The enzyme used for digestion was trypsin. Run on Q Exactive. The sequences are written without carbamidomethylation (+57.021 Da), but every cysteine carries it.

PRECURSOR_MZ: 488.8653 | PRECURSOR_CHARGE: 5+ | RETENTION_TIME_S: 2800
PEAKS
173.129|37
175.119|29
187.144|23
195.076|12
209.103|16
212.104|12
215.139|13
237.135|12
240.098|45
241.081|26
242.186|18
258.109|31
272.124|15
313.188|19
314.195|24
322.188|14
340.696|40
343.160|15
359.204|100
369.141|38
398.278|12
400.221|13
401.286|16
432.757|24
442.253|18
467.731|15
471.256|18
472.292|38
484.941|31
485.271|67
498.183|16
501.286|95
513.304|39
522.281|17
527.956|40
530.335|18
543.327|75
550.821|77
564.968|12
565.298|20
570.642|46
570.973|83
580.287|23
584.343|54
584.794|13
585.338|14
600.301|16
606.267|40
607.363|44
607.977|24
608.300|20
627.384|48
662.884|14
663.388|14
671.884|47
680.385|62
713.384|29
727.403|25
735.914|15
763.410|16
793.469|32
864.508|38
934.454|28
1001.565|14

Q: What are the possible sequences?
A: LKGVDAEQEQEIVHALHALPSR, probability 99%

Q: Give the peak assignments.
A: 175.119 y1, 209.103 internal HA, 237.135 internal VH, 240.098 internal EQ-H2O, 242.186 b2, 258.109 internal EQ, 272.124 internal GVD, 322.188 internal HAL, 340.696 y6++, 343.160 internal GVDA, 359.204 y3, 398.278 b4, 400.221 internal KGVD, 432.757 y8++, 472.292 y4, 501.286 y9++, 513.304 b5, 543.327 y5, 550.821 y10++, 584.343 b6, 585.338 b6 isotope, 607.363 y11++, 662.884 y12-H2O++, 663.388 y12-H2O++ isotope, 671.884 y12++, 680.385 y6, 713.384 b7, 727.403 y13-NH3++, 735.914 y13++, 793.469 y7, 864.508 y8, 1001.565 y9

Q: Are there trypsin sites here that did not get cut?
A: 1 in total, after K2.

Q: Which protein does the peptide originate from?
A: Glutamine--fructose-6-phosphate aminotransferase [isomerizing] (glmS, Q7NA97), residues 423 to 444.

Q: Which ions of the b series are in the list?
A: b2, b4, b5, b6 and b7.